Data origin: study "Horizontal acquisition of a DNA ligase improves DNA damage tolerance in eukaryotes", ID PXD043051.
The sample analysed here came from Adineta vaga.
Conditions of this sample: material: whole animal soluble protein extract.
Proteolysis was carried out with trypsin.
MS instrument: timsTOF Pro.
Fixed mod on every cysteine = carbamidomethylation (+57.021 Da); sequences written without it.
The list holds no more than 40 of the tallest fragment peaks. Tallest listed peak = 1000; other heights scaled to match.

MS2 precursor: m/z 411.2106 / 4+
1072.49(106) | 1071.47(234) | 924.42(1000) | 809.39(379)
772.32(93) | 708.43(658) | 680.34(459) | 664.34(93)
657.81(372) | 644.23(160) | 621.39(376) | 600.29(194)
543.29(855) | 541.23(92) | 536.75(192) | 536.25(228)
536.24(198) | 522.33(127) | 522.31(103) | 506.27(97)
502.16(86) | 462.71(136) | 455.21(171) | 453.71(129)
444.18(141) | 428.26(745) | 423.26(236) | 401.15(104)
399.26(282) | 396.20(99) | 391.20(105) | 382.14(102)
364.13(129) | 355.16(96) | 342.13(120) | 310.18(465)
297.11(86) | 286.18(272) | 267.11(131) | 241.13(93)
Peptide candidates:
1) TLIDKFDEHDGPVR (prob. 0.99)
Modified residues: none | Precursor error: -1.5 ppm | Bond coverage: 8 of 13 | Observed mass: 1640.813 Da | Residues the ladder does not order: T1-I3, G11-R14
Fragment assignments:
1072.49(106) [?] | 1071.47(234) [y(9)+] | 924.42(1000) [y(8)+] | 809.39(379) [y(7)+]
772.32(93) [?] | 708.43(658) [?] | 680.34(459) [y(6)+] | 664.34(93) [?]
657.81(372) [y(11)++] | 644.23(160) [?] | 621.39(376) [?] | 600.29(194) [y(10)++]
543.29(855) [y(5)+] | 541.23(92) [?] | 536.75(192) [?] | 536.25(228) [y(9)++]
536.24(198) [?] | 522.33(127) [?] | 522.31(103) [?] | 506.27(97) [?]
502.16(86) [?] | 462.71(136) [y(8)++] | 455.21(171) [?] | 453.71(129) [y(8)-H2O++]
444.18(141) [?] | 428.26(745) [y(4)+] | 423.26(236) [?] | 401.15(104) [?]
399.26(282) [?] | 396.20(99) [y(7)-H2O++] | 391.20(105) [internal-DKF] | 382.14(102) [internal-DEH]
364.13(129) [?] | 355.16(96) [?] | 342.13(120) [?] | 310.18(465) [?]
297.11(86) [?] | 286.18(272) [b(5)++] | 267.11(131) [internal-EH] | 241.13(93) [?]